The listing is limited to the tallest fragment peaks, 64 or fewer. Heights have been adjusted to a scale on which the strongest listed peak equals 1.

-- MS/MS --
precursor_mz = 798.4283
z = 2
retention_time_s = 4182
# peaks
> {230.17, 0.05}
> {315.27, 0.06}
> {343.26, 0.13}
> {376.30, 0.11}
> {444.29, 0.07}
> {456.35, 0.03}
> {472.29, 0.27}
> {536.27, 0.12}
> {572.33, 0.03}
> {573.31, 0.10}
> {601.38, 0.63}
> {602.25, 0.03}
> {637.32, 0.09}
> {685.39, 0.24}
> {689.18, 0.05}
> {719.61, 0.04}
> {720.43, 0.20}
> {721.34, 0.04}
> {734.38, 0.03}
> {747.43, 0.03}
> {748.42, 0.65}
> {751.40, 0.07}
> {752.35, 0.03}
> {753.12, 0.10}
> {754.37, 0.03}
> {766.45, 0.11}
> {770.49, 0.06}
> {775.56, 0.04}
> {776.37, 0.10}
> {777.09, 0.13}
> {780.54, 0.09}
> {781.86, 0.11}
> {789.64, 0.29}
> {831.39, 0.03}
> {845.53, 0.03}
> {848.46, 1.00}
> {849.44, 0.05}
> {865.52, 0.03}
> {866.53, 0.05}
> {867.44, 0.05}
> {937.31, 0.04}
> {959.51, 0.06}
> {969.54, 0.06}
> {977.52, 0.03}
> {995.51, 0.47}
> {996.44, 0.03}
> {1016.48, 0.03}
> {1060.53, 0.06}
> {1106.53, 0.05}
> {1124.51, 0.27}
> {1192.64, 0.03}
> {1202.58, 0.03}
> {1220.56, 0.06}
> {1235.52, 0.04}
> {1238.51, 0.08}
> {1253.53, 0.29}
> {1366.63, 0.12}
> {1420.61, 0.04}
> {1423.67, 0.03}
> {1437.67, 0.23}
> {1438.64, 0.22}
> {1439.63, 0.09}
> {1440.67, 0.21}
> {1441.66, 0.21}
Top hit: (tmt)-LEEFPNTC(cam)K(tmt)
Posterior probability: 0.99
Calculated mass: 1594.8431 Da
Error: -0.6 ppm
Matched intensity: 66%
Backbone bonds with an ion: 8 of 8
Protein match: Lon protease homolog 2, peroxisomal (LONP2, Q86WA8)
Protein positions: 130-138
Observed mass: 1594.842 Da
Order taken from the database: none
Peak identities: 315.27 a1; 343.26 b1; 376.30 y1; 444.29 a2; 472.29 b2; 536.27 y2; 573.31 a3; 601.38 b3; 602.25 b3 M+1; 637.32 y3; 720.43 a4; 734.38 y4-NH3; 748.42 b4; 751.40 y4; 752.35 y4 M+1; 789.64 precursor-H2O++; 831.39 y5-NH3; 845.53 b5; 848.46 y5; 849.44 y5 M+1; 959.51 b6; 977.52 y6-H2O; 995.51 y6; 996.44 y6 M+1; 1060.53 b7; 1106.53 y7-H2O; 1124.51 y7; 1192.64 a8; 1202.58 b8-H2O; 1220.56 b8; 1235.52 y8-H2O; 1253.53 y8

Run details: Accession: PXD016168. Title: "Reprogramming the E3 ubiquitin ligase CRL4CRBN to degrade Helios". This sample is of Homo sapiens origin. Conditions of this sample: run type: fraction series; strain: Jurkat; material: cells; health: T-cell acute lymphoblastic leukemia cell line; time: 4 hours; tmt channels: vehicle (DMSO) x3, ALV1 1 µM, ALV2 1 µM; fraction: 6. Digestion enzyme: trypsin. Spectra from Orbitrap Fusion Lumos, fragmentation method CID. Fragment tolerance: 0.5 m/z.